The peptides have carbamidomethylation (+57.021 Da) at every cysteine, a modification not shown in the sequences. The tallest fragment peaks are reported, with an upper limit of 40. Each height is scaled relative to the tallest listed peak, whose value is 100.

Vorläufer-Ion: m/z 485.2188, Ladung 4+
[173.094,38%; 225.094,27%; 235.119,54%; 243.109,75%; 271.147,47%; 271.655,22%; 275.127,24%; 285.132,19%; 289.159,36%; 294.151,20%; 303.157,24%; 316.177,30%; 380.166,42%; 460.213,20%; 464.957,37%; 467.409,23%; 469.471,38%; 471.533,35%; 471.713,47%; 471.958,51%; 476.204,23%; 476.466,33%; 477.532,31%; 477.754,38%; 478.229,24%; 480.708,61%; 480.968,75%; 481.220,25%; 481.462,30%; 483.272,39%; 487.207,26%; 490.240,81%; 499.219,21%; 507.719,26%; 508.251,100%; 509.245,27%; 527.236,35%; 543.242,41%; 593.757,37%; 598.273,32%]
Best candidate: HPVSSPM[+15.9949]TAEEGTAFHHS (very strong, 99%)
Modifications: oxidation on M7 | Formula: C82H120N24O29S | Calculated monoisotopic mass: 1936.8374 Da | Precursor error: +4.5 ppm | Bonds covered: 10 of 17 | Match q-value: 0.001 | Protein: Glutamate decarboxylase (Amuc_0372, B2UN99) | Residues: 449-466 | Protein's organism: Akkermansia muciniphila | Order not fixed by the main ion series: H1-P2, V3-S5, E10-T13, H17-S18
Matched peaks: [(225.094, "y2-18"), (235.119, "b2"), (243.109, "y2"), (275.127, "HH internal"), (285.132, "FH internal"), (294.151, "b6-18^2"), (303.157, "b6^2"), (316.177, "b3-18"), (380.166, "y3"), (477.532, "y13^3"), (480.708, "parent-18^4"), (480.968, "parent-17^4"), (481.220, "parent-17^4 M+1"), (490.240, "b5-18"), (507.719, "y9^2"), (508.251, "b5"), (527.236, "y4"), (543.242, "y10^2"), (593.757, "y11^2"), (598.273, "y5")]

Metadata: Taxonomy: Akkermansia muciniphila ATCC BAA-835. Sample conditions: strain: ATCC BAA-835; material: whole cells. For digestion, trypsin was used.